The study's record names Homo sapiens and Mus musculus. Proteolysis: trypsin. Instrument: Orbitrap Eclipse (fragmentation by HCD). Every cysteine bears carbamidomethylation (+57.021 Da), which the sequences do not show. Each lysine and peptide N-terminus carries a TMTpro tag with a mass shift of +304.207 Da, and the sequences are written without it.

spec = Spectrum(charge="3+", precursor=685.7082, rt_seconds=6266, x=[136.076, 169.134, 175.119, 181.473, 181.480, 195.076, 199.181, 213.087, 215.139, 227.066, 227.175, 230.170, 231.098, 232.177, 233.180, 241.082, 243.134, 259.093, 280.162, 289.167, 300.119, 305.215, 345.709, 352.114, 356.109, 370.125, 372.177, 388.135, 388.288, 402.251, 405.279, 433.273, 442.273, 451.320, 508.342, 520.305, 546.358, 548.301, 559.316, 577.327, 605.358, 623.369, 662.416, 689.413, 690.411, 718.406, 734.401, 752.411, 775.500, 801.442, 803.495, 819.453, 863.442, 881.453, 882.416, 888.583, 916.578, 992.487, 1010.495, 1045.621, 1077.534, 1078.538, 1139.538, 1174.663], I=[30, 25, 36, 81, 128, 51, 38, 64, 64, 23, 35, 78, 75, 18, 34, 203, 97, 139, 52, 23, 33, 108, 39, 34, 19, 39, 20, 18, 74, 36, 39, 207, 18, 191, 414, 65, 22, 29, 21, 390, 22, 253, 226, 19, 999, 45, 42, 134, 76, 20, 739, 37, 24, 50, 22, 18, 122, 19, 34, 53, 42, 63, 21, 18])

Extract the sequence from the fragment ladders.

The precursor's neutral mass is 2054.103 Da, given m/z 685.7082 and charge 3+.

y ions read from the C-terminal end; the starting point is water plus a proton (19.018):
y1 451.320: +432.302 = K(+304.21)
y2 508.342: +57.022 = G
y3 623.369: +115.027 = D
y4 752.411: +129.042 = E
y5 881.453: +129.042 = E
y6 1010.495: +129.042 = E
y7 1139.538: +129.043 = E
From the end of the y ladder to the whole peptide (MH+): 915.57 = a stretch of undetermined residues

From the N-terminus, the b series, with one proton (1.007) as its origin:
b1 433.273: +432.266 = Q with the terminal +304.21
b2 520.305: +87.032 = S
b3 577.327: +57.022 = G
b4 690.411: +113.084 = L/I
b5 803.495: +113.084 = L/I
b6 916.578: +113.083 = L/I
b7 1045.621: +129.043 = E
b8 1174.663: +129.042 = E

This spectrum was matched to QSGLLLEEEEDGK, which has a computed mass of 2054.103 Da. Caveat: nothing in these steps tells L from I.

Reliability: 99%
Interpreted peaks:
* 199.181 = LL-CO internal
* 215.139 = LE-CO internal
* 227.175 = LL internal
* 231.098 = EE-CO internal
* 241.082 = EE-H2O internal
* 243.134 = LE internal
* 259.093 = EE internal
* 305.215 = cleaved tag
* 370.125 = EEE-H2O internal
* 372.177 = LEE internal
* 388.135 = EEE internal
* 405.279 = a1
* 433.273 = b1
* 451.320 = y1
* 508.342 = y2
* 520.305 = b2
* 559.316 = b3-H2O
* 577.327 = b3
* 605.358 = y3-H2O
* 623.369 = y3
* 662.416 = a4
* 690.411 = b4
* 734.401 = y4-H2O
* 752.411 = y4
* 775.500 = a5
* 803.495 = b5
* 863.442 = y5-H2O
* 881.453 = y5
* 888.583 = a6
* 916.578 = b6
* 992.487 = y6-H2O
* 1010.495 = y6
* 1045.621 = b7
* 1139.538 = y7
* 1174.663 = b8